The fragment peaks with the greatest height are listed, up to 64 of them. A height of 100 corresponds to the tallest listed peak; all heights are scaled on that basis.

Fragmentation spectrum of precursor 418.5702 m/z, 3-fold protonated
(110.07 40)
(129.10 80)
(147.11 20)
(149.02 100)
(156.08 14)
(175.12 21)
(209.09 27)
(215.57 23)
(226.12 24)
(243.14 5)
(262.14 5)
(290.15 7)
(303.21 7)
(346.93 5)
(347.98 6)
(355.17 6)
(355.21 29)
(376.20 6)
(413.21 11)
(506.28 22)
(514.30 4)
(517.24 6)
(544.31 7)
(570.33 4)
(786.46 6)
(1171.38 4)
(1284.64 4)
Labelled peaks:
129.10 → y1-H2O
147.11 → y1
226.12 → b2-NH3
243.14 → b2
262.14 → y2
506.28 → y10²⁺
544.31 → y5
570.33 → y11²⁺
786.46 → y8
Candidates, best first:
  NKPQGGKGPKDK, probability 99%
Formula: C53H92N18O17 | Theoretical neutral mass: 1252.6888 Da | Cleavages seen: 6 of 11 | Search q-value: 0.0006 | Source protein: Pumilio homolog 3 (Pum3, Q8BKS9) | Organism: Mus musculus | Measured neutral mass: 1252.689 Da | Order not shown by the fragments: P3-Q4, G5-K7, G8-K10

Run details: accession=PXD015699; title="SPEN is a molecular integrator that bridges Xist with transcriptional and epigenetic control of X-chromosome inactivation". Source species: Mus musculus. The sample: material: nuclear extract; extract: GFP-trap immunoprecipitate. Proteins were subjected to digestion with trypsin. The instrument was Q Exactive HF-X, and the fragmentation method was HCD.